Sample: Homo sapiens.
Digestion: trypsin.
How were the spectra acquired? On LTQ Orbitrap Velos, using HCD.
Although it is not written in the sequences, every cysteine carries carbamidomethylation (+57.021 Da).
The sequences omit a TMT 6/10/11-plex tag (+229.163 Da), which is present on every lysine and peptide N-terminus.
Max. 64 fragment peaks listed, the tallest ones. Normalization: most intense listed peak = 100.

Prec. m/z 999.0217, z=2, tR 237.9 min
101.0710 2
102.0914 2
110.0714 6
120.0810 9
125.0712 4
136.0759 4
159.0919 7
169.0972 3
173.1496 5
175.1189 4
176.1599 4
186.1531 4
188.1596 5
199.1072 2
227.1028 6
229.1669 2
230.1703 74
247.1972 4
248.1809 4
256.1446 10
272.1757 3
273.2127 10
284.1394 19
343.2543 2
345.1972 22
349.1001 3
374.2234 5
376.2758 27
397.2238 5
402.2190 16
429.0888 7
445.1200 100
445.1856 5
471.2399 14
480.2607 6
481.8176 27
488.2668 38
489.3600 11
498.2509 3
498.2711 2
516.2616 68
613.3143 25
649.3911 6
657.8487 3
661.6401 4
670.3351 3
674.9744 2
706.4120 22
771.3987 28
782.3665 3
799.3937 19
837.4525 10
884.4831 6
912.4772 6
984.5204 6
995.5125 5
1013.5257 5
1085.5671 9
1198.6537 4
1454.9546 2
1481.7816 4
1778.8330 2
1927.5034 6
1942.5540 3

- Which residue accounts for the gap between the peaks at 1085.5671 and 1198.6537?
  The match is leucine or isoleucine (L/I): gap 113.0866, residue mass 113.0841.

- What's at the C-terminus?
  Lysine (K).

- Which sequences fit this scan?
  DGNPWLTFMGCLK
How sure: 0.99

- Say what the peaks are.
  120.0810,immonium F
159.0919,immonium W
230.1703,tag ion
256.1446,internal PW-CO
284.1394,internal PW
345.1972,b1
349.1001,internal MGC
374.2234,a2
376.2758,y1
397.2238,internal PWL
402.2190,b2
488.2668,a3
489.3600,y2
498.2509,b3-H2O
498.2711,internal PWLT
516.2616,b3
613.3143,b4
649.3911,y3
706.4120,y4
771.3987,a5
782.3665,b5-NH3
799.3937,b5
837.4525,y5
884.4831,a6
912.4772,b6
984.5204,y6
995.5125,b7-H2O
1013.5257,b7
1085.5671,y7
1198.6537,y8
1481.7816,y10

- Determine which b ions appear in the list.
  b1, b2, b3, b4, b5, b6 and b7.

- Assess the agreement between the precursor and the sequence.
  The computed m/z is 999.0231; the error is therefore -1.4 ppm.